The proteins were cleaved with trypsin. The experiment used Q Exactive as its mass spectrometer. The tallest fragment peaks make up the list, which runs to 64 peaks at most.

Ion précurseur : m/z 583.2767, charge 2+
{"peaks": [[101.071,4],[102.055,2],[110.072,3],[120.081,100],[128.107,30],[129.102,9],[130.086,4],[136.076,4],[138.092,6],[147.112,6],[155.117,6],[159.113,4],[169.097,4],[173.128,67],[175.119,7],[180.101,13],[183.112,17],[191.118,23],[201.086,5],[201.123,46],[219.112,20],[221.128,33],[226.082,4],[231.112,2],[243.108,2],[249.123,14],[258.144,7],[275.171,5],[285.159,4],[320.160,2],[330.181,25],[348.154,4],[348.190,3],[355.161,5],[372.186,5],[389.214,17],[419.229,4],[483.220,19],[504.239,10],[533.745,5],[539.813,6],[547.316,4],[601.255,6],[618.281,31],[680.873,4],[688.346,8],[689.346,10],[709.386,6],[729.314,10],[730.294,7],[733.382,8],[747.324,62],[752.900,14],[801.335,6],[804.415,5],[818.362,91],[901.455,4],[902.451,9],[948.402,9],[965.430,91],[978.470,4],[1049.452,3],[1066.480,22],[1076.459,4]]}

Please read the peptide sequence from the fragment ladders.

The 2+ precursor at m/z 583.2767 corresponds to a neutral mass of 1164.539 Da.

y series read C-terminus first; origin at water plus a proton (19.018):
y1 147.112: +128.094 = K
y2 275.171: +128.059 = Q
y3 389.214: +114.043 = N
y4 504.239: +115.025 = D
y5 618.281: +114.042 = N
y6 747.324: +129.043 = E
y7 818.362: +71.038 = A
y8 965.430: +147.068 = F
y9 1066.480: +101.050 = T
Spacing between the final y ion and MH+: 99.07 = V

b ladder as read from the N-terminus, with a proton (1.007) as the base:
b2 201.123: +200.116 = a gap that fits L/I + S, or T + V (order open)
b3 348.190: +147.067 = F
b4 419.229: +71.039 = A

Peptide match VTFAENDNQK; calc. mass 1164.541 Da.

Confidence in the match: 0.99
Peak identities: 101.071 immonium Q, 102.055 immonium E, 120.081 immonium F, 129.102 y1-H2O, 130.086 y1-NH3, 147.112 y1, 173.128 a2, 183.112 b2-H2O, 191.118 int(FA-CO), 201.086 int(AE), 201.123 b2, 219.112 int(FA), 221.128 int(TF-CO), 231.112 int(TF-H2O), 243.108 int(NQ), 249.123 int(TF), 258.144 y2-NH3, 275.171 y2, 320.160 int(TFA), 330.181 b3-H2O, 348.154 int(FAE), 348.190 b3, 372.186 y3-NH3, 389.214 y3, 419.229 b4, 483.220 y8^2+, 504.239 y4, 533.745 y9^2+, 601.255 y5-NH3, 618.281 y5, 729.314 y6-H2O, 730.294 y6-NH3, 747.324 y6, 801.335 y7-NH3, 818.362 y7, 948.402 y8-NH3, 965.430 y8, 1049.452 y9-NH3, 1066.480 y9